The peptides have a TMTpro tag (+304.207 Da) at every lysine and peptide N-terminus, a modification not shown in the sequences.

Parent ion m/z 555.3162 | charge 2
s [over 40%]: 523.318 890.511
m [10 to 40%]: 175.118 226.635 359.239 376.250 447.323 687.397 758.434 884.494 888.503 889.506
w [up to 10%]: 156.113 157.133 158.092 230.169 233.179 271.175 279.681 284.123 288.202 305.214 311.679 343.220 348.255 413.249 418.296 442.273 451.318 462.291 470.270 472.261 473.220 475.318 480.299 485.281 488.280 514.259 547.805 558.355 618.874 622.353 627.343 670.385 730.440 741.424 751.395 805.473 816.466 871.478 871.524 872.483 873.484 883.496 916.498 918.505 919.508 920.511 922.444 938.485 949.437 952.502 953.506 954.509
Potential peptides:
* AVM(+15.99)EALR (confidence 99%)
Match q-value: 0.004; From protein: Leucine-rich PPR motif-containing protein, mitochondrial (Lrpprc, Q6PB66); Residues: 424-430; Taxon: Mus musculus
Peak assignments: y1-NH3 (158.092); y1 (175.118); y2-NH3 (271.175); y2 (288.202); tag ion (305.214); a1 (348.255); y3 (359.239); b1 (376.250); a2 (447.323); y4-H2O (470.270); b2 (475.318); y4 (488.280); precursor-CH4SO^2+ (523.318); b3-CH4SO (558.355); b3 (622.353); y6-CH4SO (670.385); b4-CH4SO (687.397); b4 (751.395); b5-CH4SO (758.434)

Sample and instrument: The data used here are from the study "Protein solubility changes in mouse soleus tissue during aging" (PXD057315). The sample originates from Mus musculus. Sample details: run type: fraction series; material: soleus muscle; fraction: 54. Proteolytic enzyme: trypsin. The mass spectrometer used was Orbitrap Exploris 480, with HCD as the fragmentation method.